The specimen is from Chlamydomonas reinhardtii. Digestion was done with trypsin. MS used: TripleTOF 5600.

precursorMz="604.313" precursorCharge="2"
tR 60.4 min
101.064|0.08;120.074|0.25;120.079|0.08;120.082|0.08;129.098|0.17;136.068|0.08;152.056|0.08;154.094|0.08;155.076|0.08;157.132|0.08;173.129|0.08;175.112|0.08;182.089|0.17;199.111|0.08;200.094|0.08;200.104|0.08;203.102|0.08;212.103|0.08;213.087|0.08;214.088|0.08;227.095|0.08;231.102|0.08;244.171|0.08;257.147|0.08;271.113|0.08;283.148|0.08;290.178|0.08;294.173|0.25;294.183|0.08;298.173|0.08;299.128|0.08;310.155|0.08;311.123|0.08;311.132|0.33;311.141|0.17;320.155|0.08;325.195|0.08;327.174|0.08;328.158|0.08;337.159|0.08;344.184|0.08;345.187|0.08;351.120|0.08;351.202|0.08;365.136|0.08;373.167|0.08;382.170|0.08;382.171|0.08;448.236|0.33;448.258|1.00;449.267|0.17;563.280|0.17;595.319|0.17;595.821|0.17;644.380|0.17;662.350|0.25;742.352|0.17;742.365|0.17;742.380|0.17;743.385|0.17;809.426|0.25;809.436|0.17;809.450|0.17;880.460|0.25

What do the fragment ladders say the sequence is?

Precursor record: m/z 604.313 | charge 2+ | neutral mass 1206.611 Da.

y series, C-terminal residue first, counted from water plus a proton (19.018):
y2 294.183: +275.165 = a gap that may be F + K (this step gives no order)
y3 351.202: +57.019 = G
y4 448.258: +97.056 = P
y5 563.280: +115.022 = D
y6 662.350: +99.070 = V
y7 809.426: +147.076 = F
y8 880.460: +71.034 = A
Last y -> MH+ (whole peptide): 327.16 = an unassigned stretch

The b series is read from the N-terminus and starts from a proton (1.007):
b2 200.104: +199.097 = a gap that may be A + Q (this step gives no order)
b3 328.158: +128.054 = Q

These steps get as far as [gap 199.097]QAFVDPG[gap 275.165], leaving the gaps open.

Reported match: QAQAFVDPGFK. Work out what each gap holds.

Gap 199.097 -> QA (199.096)
Gap 275.165 -> FK (275.163)
The whole peptide comes to 1206.603 Da, against 1206.611 measured.

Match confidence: near certain, 99%
Assigned peaks: {"F immonium": 120.082, "b2-H2O+": 182.089, "b2+": 200.104, "y2+": 294.183, "b3-H2O+": 310.155, "b3-NH3+": 311.132, "b3+": 328.158, "y3+": 351.202, "b4-NH3+": 382.171, "y4+": 448.258, "y5+": 563.280, "y6+": 662.350, "b7-H2O+": 742.352, "y7+": 809.426, "y8+": 880.460}